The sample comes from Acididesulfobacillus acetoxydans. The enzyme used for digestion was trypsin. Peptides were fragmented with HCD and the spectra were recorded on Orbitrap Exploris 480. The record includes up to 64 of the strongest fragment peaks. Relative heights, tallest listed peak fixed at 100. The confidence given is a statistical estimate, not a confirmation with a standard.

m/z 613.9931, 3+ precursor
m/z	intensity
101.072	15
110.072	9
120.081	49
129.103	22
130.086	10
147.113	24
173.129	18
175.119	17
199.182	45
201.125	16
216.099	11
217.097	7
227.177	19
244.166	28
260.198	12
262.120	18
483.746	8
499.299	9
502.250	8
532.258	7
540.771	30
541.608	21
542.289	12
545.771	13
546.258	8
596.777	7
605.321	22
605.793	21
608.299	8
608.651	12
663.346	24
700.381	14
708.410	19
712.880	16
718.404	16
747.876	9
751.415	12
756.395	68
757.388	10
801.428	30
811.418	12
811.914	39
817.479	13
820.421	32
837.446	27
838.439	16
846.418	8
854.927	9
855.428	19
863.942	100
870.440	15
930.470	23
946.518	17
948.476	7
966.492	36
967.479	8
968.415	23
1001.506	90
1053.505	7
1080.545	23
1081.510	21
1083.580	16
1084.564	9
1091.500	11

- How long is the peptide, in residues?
  The peptide has 16 residues.

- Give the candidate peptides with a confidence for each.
  ISQSVNQHEVLNMGKR
Confidence in the match: 99%
Could also be: n/a

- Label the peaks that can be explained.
  - 101.072: imm Q
- 110.072: imm H
- 173.129: a2
- 175.119: y1
- 201.125: b2
- 542.289: y9++
- 605.321: y5
- 663.346: y11++
- 712.880: y12++
- 718.404: y6
- 747.876: y13-NH3++
- 756.395: y13++
- 757.388: b7
- 811.418: y14-H2O++
- 811.914: y14-NH3++
- 817.479: y7
- 820.421: y14++
- 855.428: y15-NH3++
- 863.942: y15++
- 946.518: y8
- 1083.580: y9
Probably mixed in: FNEEYRELK, 2+, precursor 614.31. Ions: y1 147.113, y2 260.198, b2 262.120, y5 708.410, y6 837.446, y7 966.492, b7 968.415, y8 1080.545